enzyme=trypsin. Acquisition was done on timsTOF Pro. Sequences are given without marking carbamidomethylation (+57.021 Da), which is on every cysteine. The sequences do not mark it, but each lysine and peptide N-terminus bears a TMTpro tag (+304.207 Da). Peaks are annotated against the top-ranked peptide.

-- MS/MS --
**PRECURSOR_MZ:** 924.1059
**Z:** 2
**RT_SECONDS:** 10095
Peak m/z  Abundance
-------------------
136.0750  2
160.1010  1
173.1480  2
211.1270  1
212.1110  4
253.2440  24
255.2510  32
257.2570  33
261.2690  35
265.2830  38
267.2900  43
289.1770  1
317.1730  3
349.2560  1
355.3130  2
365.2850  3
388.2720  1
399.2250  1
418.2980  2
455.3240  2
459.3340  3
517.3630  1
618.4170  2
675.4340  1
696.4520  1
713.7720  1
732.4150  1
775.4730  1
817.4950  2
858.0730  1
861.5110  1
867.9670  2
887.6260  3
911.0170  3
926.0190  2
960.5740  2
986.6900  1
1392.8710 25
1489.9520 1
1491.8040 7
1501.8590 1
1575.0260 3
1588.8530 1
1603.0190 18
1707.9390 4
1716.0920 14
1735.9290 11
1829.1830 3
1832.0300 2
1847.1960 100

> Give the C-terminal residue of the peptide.
The residue is leucine or isoleucine (L/I).

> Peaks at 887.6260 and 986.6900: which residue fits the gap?
Subtraction gives 99.0640, which matches the residue mass of valine (V) (99.0684).

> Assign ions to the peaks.
y4 = 455.3240; y5 +K = 887.6260; y6 +V = 986.6900; b1 +L = 418.2980; b2 +V = 517.3630; b3 +T = 618.4170; b4 +G = 675.4340; b5 +W = 861.5110; b6 +V = 960.5740; b7 +K = 1392.8710; b8 +P = 1489.9520; b9 +I = 1603.0190; b10 +I = 1716.0920; a9 = 1575.0260; precursor = 1847.1960

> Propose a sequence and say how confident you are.
LVTGWVKPIII, probability 99%

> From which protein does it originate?
Isocitrate dehydrogenase [NADP] (Idh1, G3HU51), residues 120 to 130.

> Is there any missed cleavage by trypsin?
Missed sites: 0.

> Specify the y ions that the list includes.
y4, y5 and y6.